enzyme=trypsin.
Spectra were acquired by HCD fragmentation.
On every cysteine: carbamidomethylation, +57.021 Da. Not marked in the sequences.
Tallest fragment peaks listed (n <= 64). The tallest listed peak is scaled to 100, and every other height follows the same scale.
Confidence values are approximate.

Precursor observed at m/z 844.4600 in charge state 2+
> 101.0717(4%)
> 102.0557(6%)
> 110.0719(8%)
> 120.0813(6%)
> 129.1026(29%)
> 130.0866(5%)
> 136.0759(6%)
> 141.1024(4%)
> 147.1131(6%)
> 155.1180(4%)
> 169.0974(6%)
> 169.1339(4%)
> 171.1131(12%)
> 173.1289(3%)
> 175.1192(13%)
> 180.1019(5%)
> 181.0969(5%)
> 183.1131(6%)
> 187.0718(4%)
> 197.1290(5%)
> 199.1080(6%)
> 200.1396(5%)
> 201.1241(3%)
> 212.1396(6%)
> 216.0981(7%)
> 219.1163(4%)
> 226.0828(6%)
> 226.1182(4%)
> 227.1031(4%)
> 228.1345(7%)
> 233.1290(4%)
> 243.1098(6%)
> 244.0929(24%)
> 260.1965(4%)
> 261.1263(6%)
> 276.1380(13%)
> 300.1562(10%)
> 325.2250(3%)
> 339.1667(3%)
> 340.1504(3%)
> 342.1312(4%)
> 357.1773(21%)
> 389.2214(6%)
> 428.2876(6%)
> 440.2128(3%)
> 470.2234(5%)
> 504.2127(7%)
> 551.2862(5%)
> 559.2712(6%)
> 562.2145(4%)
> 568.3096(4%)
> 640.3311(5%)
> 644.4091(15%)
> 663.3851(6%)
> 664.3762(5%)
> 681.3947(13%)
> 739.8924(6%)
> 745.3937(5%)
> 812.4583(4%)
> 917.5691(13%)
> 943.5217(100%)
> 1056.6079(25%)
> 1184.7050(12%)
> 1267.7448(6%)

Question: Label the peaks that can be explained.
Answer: y1 +R 175.12, y6 644.41, y9 +PSD 943.52, y10 +L 1056.61, y11 +K 1184.71, b2 +NE 244.09, b3 +L 357.18, b4 +M[Oxidation] 504.21, b6 +KL 745.39, y12-CH4SO 1267.74, b2-H2O 226.08, b3-H2O 339.17, b3-NH3 340.15, b4-CH4SO 440.21, b5-CH4SO 568.31, b6-CH4SO 681.39, a2 216.10, prec-CH4SO++ 812.46, AV internal 171.11, VT-CO internal 173.13, VT-H2O internal 183.11, VT internal 201.12, LM[Oxidation] internal 261.13, M[Oxidation]K internal 276.14, LM[Oxidation]K internal 389.22, imm E 102.06

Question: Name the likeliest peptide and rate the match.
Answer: NELM[Oxidation]KLPSDVVTAVR 99%